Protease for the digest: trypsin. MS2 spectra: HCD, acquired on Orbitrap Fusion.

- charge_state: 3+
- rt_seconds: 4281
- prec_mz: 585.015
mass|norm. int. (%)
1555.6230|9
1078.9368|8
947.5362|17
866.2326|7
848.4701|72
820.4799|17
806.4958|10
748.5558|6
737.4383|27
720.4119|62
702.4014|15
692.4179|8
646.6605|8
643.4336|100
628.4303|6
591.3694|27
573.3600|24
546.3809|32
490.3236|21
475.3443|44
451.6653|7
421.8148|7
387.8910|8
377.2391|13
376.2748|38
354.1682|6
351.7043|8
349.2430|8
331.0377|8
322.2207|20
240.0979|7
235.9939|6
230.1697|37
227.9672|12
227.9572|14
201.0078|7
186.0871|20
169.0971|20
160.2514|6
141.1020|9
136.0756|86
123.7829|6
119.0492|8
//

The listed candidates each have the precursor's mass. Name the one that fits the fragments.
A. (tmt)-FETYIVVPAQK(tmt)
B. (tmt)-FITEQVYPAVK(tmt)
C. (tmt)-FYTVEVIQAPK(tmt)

(tmt)-FITEQVYPAVK(tmt), labeled B.

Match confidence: 0.99
Ion assignments:
y1	376.2748
y2	475.3443
y3	546.3809
y4	643.4336
y4^2	322.2207
y5	806.4958
b1	377.2391
b2	490.3236
b3	591.3694
b4	720.4119
b5	848.4701
b6	947.5362
b3-18	573.3600
b4-18	702.4014
a1	349.2430
a4	692.4179
a5	820.4799
internal-PA-28	141.1020
internal-PA	169.0971
Imm-Y	136.0756
whole tag	230.1697